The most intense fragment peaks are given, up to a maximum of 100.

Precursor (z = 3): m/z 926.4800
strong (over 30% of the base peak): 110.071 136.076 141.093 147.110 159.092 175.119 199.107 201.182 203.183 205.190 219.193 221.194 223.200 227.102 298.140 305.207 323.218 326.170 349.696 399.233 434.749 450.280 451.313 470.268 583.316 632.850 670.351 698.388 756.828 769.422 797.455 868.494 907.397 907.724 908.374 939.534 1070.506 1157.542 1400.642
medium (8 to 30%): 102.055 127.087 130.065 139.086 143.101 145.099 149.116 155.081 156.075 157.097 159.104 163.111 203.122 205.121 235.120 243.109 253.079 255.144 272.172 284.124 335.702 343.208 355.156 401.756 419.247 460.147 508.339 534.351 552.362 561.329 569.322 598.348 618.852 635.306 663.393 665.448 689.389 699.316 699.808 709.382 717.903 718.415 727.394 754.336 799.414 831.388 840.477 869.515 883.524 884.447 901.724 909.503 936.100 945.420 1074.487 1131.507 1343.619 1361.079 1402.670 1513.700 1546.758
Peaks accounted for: y1 +R at 175.119 | y2 +P at 272.172 | y3 +A at 343.208 | y6 +PTE at 670.351 | y7 +V at 769.422 | y8 +D at 884.447 | y10 +GE at 1070.506 | y11 +S at 1157.542 | y12 +W at 1343.619 | y13 +G at 1400.642 | b3 +[iTRAQ8plex]-GQA at 561.329 | b4 +H at 698.388 | b4++ at 349.696 | b5 +V at 797.455 | b5++ at 399.233 | b6 +A at 868.494 | b6++ at 434.749 | b7 +A at 939.534 | b7++ at 470.268 | b9++ +PE at 583.316 | b10++ +V at 632.850 | b11++ +L at 689.389 | b12++ +G at 717.903 | y2-NH3 at 255.144 | b12-NH3++ at 709.382 | int. APE at 298.140 | int. PEV at 326.170 | Imm-E at 102.055 | Imm-H at 110.071 | Imm-W at 159.092
Call: [iTRAQ8plex]-GQAHVAAPEVLGWSGEDVPTEAPR
Reliability: high
Calculated monoisotopic mass: 2776.4087 Da
Mass error: +3.4 ppm
Cleavages seen: 17 of 23
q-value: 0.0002
Source protein: Neuroglian (C7M84_016522, A0A3R7PG69)
Protein positions: 797-820
Observed mass: 2776.418 Da
Residues the ladder does not order: G1-A3, P8-E9, G15-E16, P19-E21

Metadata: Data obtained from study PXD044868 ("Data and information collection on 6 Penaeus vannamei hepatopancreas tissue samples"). This one is from Penaeus vannamei. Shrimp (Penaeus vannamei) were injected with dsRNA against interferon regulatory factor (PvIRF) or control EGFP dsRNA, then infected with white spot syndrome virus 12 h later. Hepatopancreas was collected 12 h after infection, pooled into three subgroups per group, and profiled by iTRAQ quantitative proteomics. Recorded for this sample: material: hepatopancreas; treatment: white spot syndrome virus infection; time: 12 h post infection. The digesting enzyme was trypsin. Instrument for these spectra: Q Exactive HF.